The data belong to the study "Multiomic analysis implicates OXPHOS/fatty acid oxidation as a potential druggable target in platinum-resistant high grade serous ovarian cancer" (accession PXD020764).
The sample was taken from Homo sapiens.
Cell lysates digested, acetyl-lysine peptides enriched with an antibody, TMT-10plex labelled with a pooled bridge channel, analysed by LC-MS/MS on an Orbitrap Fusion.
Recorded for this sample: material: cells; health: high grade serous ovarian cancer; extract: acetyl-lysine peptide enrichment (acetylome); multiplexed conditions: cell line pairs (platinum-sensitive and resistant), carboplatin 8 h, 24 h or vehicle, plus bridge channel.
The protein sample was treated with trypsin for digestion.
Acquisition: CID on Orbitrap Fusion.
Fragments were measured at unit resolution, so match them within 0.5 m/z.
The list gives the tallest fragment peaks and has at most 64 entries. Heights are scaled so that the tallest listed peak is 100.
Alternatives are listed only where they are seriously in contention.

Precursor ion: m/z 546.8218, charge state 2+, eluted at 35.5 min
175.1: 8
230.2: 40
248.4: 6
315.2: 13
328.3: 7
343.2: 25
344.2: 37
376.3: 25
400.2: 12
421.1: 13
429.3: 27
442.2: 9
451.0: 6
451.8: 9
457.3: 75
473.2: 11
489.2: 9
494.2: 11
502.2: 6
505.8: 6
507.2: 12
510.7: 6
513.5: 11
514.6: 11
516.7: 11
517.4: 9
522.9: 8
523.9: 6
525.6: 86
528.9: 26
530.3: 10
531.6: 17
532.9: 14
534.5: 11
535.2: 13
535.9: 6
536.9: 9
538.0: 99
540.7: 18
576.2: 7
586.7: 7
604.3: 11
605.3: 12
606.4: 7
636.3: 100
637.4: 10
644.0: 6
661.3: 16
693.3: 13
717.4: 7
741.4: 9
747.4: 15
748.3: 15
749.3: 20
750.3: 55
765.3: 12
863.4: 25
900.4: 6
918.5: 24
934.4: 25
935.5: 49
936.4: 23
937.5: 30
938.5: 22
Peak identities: {"636.3": "y5", "538.0": "parent-H2O++", "457.3": "b3", "750.3": "y7", "429.3": "a3", "343.2": "b1", "918.5": "b7", "661.3": "b5", "693.3": "y6", "315.2": "a1", "400.2": "b2", "604.3": "b4", "637.4": "y5 isotope", "489.2": "y4", "175.1": "y1", "328.3": "y2-NH3", "900.4": "b7-H2O"}
Best hit: [TMT6plex]-LGGFGSK[Acetyl]R - 99%
Precursor mass error: +0.0 ppm | Matched intensity: 40% | Backbone bonds with an ion: 6 of 7 | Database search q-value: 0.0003 | Protein's organism: Homo sapiens | Precursor neutral mass: 1091.629 Da